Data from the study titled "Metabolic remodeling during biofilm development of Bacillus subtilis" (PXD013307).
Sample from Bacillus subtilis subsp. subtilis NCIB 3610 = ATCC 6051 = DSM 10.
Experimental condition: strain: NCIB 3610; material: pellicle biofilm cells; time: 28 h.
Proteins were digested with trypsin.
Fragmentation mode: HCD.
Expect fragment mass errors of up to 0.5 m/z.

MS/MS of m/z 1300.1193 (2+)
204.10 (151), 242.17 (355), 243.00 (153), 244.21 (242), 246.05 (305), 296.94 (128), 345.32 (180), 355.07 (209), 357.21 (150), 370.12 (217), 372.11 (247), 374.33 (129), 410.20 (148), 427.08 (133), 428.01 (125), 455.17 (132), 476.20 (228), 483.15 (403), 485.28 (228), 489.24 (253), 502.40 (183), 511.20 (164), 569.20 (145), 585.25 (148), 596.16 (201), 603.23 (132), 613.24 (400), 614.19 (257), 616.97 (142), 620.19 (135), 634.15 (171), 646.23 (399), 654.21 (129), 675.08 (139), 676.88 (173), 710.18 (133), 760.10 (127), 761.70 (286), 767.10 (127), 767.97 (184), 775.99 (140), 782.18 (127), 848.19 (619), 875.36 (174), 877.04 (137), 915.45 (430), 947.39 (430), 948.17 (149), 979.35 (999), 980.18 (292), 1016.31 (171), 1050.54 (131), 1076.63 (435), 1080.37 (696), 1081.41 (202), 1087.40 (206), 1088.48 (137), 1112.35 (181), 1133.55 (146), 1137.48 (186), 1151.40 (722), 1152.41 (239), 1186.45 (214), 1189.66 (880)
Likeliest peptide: IQQGWFDFDVIVATPDM(ox)MGEVGK - probable; else IQQGWFDFDVIVATPDMM(ox)GEVGK - unlikely
These differ only in where the modification sits.
Modifications: oxidation on M17
Formula: C117H175N27O36S2
Calculated mass: 2598.2134 Da
Error: +4.1 ppm
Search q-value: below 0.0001
Species: Bacillus subtilis
Residues the ladder does not order: I1-Q2, F6-D7, F8-D9, V10-V12, P15-M17, G19-V21, G22-K23
Peak annotations, assuming the first:
  204.10 y_2
  489.24 y_5
  620.19 y_6
  979.35 y_9
  1080.37 y_10
  1151.40 y_11
  242.17 b_2
  370.12 b_3
  427.08 b_4
  613.24 b_5
  875.36 b_7
  1137.48 b_9
  603.23 y_6-NH3
  410.20 b_4-NH3
  596.16 b_5-NH3
  585.25 a_5
  980.18 y_9 isotope
  1081.41 y_10 isotope
  1152.41 y_11 isotope